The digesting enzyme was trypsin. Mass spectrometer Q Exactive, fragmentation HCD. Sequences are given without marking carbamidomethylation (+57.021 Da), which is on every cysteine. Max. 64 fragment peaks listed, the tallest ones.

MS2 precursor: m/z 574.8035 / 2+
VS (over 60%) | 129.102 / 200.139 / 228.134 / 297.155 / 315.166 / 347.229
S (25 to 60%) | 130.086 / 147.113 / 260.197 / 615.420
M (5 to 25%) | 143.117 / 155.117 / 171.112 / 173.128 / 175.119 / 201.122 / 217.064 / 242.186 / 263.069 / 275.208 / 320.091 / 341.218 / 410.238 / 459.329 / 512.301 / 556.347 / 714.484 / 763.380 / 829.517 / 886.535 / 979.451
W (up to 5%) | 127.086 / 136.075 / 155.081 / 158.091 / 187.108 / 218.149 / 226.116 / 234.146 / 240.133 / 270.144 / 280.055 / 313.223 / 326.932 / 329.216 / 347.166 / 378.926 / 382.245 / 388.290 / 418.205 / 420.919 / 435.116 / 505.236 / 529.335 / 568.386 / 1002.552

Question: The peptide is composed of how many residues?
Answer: The peptide is 11 residues long.

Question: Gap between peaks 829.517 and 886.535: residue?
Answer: The gap amounts to 57.018; the matching residue is glycine (G) at residue mass 57.021.

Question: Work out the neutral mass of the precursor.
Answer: Taking the proton mass 1.00728 off the m/z and then multiplying by 2 gives 1147.592 Da.

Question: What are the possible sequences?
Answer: M(+15.99)DGDVGVALKK, probability 0.99

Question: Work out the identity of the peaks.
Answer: 147.113 = y1, 275.208 = y2, 388.290 = y3, 459.329 = y4, 615.420 = y6, 714.484 = y7, 829.517 = y8, 886.535 = y9, 263.069 = b2, 320.091 = b3, 435.116 = b4, 129.102 = y1-18, 130.086 = y1-17, 228.134 = GVA internal, 313.223 = ALK internal, 341.218 = GVAL internal

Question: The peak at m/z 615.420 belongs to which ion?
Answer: m/z 615.420 is labelled y6, which refers to the last 6 residues (GVALKK), charge 1+.

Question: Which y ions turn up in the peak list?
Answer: y1, y2, y3, y4, y6, y7, y8 and y9.